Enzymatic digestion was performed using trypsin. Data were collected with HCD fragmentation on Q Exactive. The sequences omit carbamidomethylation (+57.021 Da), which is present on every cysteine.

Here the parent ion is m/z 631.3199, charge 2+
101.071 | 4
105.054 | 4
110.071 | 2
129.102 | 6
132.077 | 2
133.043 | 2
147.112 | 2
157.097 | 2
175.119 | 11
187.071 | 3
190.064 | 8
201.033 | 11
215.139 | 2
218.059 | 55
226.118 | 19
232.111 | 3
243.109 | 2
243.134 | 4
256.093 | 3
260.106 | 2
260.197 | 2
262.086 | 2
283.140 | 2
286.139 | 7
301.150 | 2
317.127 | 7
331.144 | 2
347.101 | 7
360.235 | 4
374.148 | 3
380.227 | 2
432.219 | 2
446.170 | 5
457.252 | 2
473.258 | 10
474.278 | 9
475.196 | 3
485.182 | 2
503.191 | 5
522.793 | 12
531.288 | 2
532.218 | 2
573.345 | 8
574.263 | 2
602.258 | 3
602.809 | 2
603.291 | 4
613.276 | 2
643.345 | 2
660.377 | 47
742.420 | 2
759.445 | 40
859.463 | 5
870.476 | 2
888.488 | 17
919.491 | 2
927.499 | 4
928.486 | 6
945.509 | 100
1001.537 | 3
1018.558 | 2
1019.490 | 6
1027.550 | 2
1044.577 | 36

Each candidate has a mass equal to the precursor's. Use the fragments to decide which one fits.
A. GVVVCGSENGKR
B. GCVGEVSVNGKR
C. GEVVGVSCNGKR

The answer is B, GCVGEVSVNGKR. The counts of b and y ions that match are 5 for A, 18 for B and 6 for C.

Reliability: 0.99
Interpreted peaks: 175.119 y(1), 360.235 y(3), 474.278 y(4), 573.345 y(5), 660.377 y(6), 759.445 y(7), 380.227 y(7)(2+), 888.488 y(8), 945.509 y(9), 473.258 y(9)(2+), 1044.577 y(10), 522.793 y(10)(2+), 602.809 y(11)(2+), 218.059 b(2), 317.127 b(3), 374.148 b(4), 503.191 b(5), 602.258 b(6), 457.252 y(4)-NH3, 643.345 y(6)-NH3, 742.420 y(7)-NH3, 870.476 y(8)-H2O, 927.499 y(9)-H2O, 928.486 y(9)-NH3, 1027.550 y(10)-NH3, 485.182 b(5)-H2O, 190.064 a(2), 475.196 a(5), 574.263 a(6), 129.102 int(VG-CO), 157.097 int(VG), 187.071 int(GE), 232.111 int(CV-CO), 260.106 int(CV), 283.140 int(SVN-H2O), 286.139 int(VGE), 301.150 int(SVN), 446.170 int(CVGE), 133.043 imm(C(cam))
Probably mixed in: NQCTQVVQER [z=2] - 243.109 b(2), 432.219 y(3), 531.288 y(4), 859.463 y(7), 1019.490 y(8)